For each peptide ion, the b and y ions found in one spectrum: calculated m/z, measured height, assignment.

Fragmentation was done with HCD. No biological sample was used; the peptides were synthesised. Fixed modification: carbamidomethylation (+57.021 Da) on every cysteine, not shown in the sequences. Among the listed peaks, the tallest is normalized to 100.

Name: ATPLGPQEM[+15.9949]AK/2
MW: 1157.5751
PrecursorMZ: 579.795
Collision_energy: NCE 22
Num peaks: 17
147.113 1 y1
173.092 3 b2
218.150 1 y2
270.145 1 b3
365.185 1 y3
383.229 2 b4
388.684 1 y7++
440.250 2 b5
493.752 100 y9++
544.276 2 y10++
665.362 1 b7
719.339 4 y6
776.361 9 y7
889.445 1 y8
941.440 1 b9
986.498 6 y9
1012.477 1 b10

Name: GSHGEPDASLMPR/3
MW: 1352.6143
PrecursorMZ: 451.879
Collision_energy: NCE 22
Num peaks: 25
136.589 1 y2++
175.119 7 y1
202.110 3 y3++
258.652 10 y4++
272.172 42 y2
282.120 1 b3
283.122 5 b6++
302.168 9 y5++
337.686 8 y6++
339.141 1 b4
340.635 13 b7++
376.154 33 b8++
403.212 100 y3
419.670 20 b9++
443.726 4 y8++
468.184 23 b5
476.212 6 b10++
516.296 68 y4
603.328 61 y5
674.365 22 y6
680.263 29 b7
751.301 31 b8
789.392 3 y7
838.333 22 b9
951.417 7 b10

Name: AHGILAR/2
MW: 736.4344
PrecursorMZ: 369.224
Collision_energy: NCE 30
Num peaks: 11
175.119 38 y1
209.103 44 b2
246.156 3 y2
266.125 6 b3
333.706 53 y6++
359.240 9 y3
379.209 1 b4
472.324 9 y4
492.293 1 b5
529.346 100 y5
666.405 3 y6

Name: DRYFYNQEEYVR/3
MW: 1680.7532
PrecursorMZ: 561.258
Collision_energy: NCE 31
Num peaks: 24
175.119 27 y1
219.129 2 y3++
272.135 10 b2
274.187 19 y2
283.650 1 y4++
291.637 1 b4++
348.172 1 y5++
373.169 2 b5++
412.201 2 y6++
430.190 6 b6++
435.199 17 b3
437.251 56 y3
494.220 7 b7++
558.741 2 b8++
566.293 81 y4
582.267 100 b4
695.336 55 y5
745.330 45 b5
823.394 15 y6
859.373 23 b6
937.437 6 y7
987.432 6 b7
1116.474 1 b8
1245.517 1 b9

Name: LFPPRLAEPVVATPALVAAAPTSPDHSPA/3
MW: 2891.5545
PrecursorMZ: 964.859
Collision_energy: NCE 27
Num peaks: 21
187.108 19 y2
610.364 6 b11++
623.278 7 y6
645.882 15 b12++
696.406 25 b13++
751.386 8 y16++
780.451 10 b15++
836.993 31 b16++
886.527 22 b17++
908.411 100 y9
922.046 29 b18++
957.564 8 b19++
979.448 39 y10
993.083 8 b20++
1050.485 38 y11
1121.522 38 y12
1219.720 9 b11
1220.591 10 y13
1290.757 7 b12
1391.805 27 b13
1501.765 16 y16

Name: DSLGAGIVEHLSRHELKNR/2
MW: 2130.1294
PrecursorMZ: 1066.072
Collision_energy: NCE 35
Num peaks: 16
175.119 100 y1
203.066 14 b2
289.162 20 y2
316.150 8 b3
373.172 24 b4
417.257 18 y3
444.209 10 b5
501.230 29 b6
530.341 43 y4
614.314 10 b7
645.363 35 y10++
659.383 10 y5
713.383 8 b8
759.418 5 y12++
796.442 30 y6
844.471 3 y14++

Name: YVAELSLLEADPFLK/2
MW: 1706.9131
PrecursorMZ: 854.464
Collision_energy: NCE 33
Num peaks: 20
147.113 8 y1
260.197 11 y2
263.139 41 b2
334.176 19 b3
407.265 4 y3
463.219 15 b4
504.318 100 y4
576.303 4 b5
619.345 10 y5
663.335 3 b6
690.382 15 y6
776.419 2 b7
819.425 27 y7
932.509 35 y8
1018.546 1 b9
1045.593 16 y9
1132.625 38 y10
1245.709 18 y11
1374.751 7 y12
1445.789 20 y13

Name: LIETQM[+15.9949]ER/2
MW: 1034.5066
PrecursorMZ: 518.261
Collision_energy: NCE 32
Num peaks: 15
175.119 7 y1
227.175 38 b2
290.131 2 y4++
304.162 5 y2
340.655 2 y5++
356.218 3 b3
405.177 1 y6++
451.197 8 y3
457.266 1 b4
461.719 2 y7++
579.255 10 y4
585.324 1 b5
680.303 38 y5
809.346 100 y6
922.430 9 y7